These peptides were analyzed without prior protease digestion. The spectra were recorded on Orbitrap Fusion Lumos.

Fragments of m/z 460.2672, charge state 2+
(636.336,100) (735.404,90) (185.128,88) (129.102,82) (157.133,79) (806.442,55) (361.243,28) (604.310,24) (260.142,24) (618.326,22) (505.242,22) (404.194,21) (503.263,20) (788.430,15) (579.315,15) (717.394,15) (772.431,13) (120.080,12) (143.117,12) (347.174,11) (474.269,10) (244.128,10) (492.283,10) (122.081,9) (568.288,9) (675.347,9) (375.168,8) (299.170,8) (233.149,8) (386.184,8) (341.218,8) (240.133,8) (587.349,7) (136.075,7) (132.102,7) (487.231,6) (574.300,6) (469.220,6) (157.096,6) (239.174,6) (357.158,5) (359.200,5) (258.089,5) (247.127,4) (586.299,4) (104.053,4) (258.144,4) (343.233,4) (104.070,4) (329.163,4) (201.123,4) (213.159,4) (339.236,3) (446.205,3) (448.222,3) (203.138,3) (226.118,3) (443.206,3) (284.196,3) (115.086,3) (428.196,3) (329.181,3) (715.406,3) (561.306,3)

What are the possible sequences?
LAVGSMKTL
Certainty: 99%

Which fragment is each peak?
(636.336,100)[y6+] (735.404,90)[y7+] (185.128,88)[b2+] (129.102,82)[int. VG-CO] (157.133,79)[a2+] (806.442,55)[y8+] (361.243,28)[y3+] (604.310,24)[?] (260.142,24)[int. MK] (618.326,22)[y6-H2O+] (505.242,22)[?] (404.194,21)[int. GSMK] (503.263,20)[?] (788.430,15)[b8+] (579.315,15)[y5+] (717.394,15)[y7-H2O+] (772.431,13)[?] (120.080,12)[?] (143.117,12)[?] (347.174,11)[int. SMK] (474.269,10)[y4-H2O+] (244.128,10)[int. VGS] (492.283,10)[y4+] (122.081,9)[?] (568.288,9)[?] (675.347,9)[?] (375.168,8)[int. VGSM] (299.170,8)[?] (233.149,8)[y2+] (386.184,8)[?] (341.218,8)[b4+] (240.133,8)[?] (587.349,7)[?] (136.075,7)[?] (132.102,7)[y1+] (487.231,6)[?] (574.300,6)[?] (469.220,6)[?] (157.096,6)[int. VG] (239.174,6)[?] (357.158,5)[?] (359.200,5)[y7-H2O++] (258.089,5)[?] (247.127,4)[?] (586.299,4)[?] (104.053,4)[imm(M)] (258.144,4)[?] (343.233,4)[y3-H2O+] (104.070,4)[?] (329.163,4)[int. SMK-H2O] (201.123,4)[?] (213.159,4)[?] (339.236,3)[?] (446.205,3)[?] (448.222,3)[int. SMKT] (203.138,3)[?] (226.118,3)[int. VGS-H2O] (443.206,3)[?] (284.196,3)[b3+] (115.086,3)[?] (428.196,3)[?] (329.181,3)[?] (715.406,3)[?] (561.306,3)[y5-H2O+]